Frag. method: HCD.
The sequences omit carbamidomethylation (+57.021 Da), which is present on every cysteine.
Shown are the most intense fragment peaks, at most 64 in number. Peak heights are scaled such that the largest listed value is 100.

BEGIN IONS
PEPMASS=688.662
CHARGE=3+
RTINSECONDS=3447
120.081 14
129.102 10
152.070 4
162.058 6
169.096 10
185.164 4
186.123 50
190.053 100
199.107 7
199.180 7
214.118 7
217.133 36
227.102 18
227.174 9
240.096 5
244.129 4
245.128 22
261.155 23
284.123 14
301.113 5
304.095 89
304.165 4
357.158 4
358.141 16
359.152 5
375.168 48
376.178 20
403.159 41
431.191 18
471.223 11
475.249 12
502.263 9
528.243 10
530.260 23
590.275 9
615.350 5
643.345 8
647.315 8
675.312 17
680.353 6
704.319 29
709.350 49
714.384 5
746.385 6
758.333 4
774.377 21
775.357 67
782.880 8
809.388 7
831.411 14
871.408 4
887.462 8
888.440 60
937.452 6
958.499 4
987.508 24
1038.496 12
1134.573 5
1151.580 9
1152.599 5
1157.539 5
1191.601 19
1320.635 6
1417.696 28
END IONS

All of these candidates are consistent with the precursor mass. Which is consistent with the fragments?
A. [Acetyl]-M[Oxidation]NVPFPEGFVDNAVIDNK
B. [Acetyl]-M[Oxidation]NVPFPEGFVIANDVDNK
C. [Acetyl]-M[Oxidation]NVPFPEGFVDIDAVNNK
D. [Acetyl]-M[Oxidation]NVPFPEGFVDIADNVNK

Answer: B ([Acetyl]-M[Oxidation]NVPFPEGFVIANDVDNK).

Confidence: secure
Peak identities: Imm-F at 120.081, y1-18 at 129.102, a1 at 162.058, internal NV-28 at 186.123, b1 at 190.053, internal PE-28 at 199.107, internal NV at 214.118, internal PF-28 at 217.133, internal PE at 227.102, b2-64 at 240.096, y2-17 at 244.129, internal PF at 245.128, y2 at 261.155, internal PEG at 284.123, internal AND at 301.113, b2 at 304.095, internal GFV at 304.165, y3-17 at 359.152, a3 at 375.168, y3 at 376.178, b3 at 403.159, internal FPEG at 431.191, internal PFPE at 471.223, y4 at 475.249, internal PFPEG at 528.243, internal PEGFV at 530.260, y5 at 590.275, internal PEGFVI at 643.345, internal PFPEGF at 675.312, y6 at 704.319, y13(2+) at 709.350, y7-17 at 758.333, y14-17(2+) at 774.377, y7 at 775.357, y14(2+) at 782.880, y15(2+) at 831.411, y8-17 at 871.408, y8 at 888.440, y9 at 987.508, y10 at 1134.573, y11 at 1191.601, y12 at 1320.635, y13 at 1417.696